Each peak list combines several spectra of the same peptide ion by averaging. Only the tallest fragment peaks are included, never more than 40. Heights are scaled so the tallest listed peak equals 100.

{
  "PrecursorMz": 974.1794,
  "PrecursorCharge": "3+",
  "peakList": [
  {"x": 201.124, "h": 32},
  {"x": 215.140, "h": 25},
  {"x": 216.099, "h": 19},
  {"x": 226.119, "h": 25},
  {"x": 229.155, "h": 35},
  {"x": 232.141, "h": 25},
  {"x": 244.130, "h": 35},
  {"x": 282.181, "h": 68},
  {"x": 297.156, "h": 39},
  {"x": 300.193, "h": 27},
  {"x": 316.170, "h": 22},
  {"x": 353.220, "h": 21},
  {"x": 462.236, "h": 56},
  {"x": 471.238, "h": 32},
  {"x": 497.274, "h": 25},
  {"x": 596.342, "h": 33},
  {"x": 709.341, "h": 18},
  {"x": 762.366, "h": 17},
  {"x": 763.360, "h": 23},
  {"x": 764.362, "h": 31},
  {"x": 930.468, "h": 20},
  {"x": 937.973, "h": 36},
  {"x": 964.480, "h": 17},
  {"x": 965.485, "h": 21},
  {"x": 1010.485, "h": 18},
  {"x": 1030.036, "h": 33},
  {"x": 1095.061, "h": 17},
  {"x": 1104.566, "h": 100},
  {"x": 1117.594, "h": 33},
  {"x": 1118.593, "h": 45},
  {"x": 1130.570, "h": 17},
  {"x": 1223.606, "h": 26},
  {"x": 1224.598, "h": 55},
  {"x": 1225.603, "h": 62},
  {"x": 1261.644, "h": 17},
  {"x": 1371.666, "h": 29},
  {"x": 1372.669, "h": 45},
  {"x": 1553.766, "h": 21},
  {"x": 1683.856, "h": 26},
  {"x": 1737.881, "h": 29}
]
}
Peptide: VTVVASGVPAGLGEPVFDRLDADIAHALM, 90%
Explained intensity: 34% | From protein: Chorismate synthase (aroC, P12008) | Protein's organism: Escherichia coli
Fragment matches:
471.24  y4
1683.86  y15
1104.57  y21++
1261.64  y25++
201.12  b2
300.19  b3
316.17  y3-H2O
282.18  b3-H2O
596.34  b7-H2O
216.10  int(ASG)
226.12  int(PAG)
244.13  int(SGV)

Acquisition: This sample is of Escherichia coli origin. Precursors were fragmented using HCD.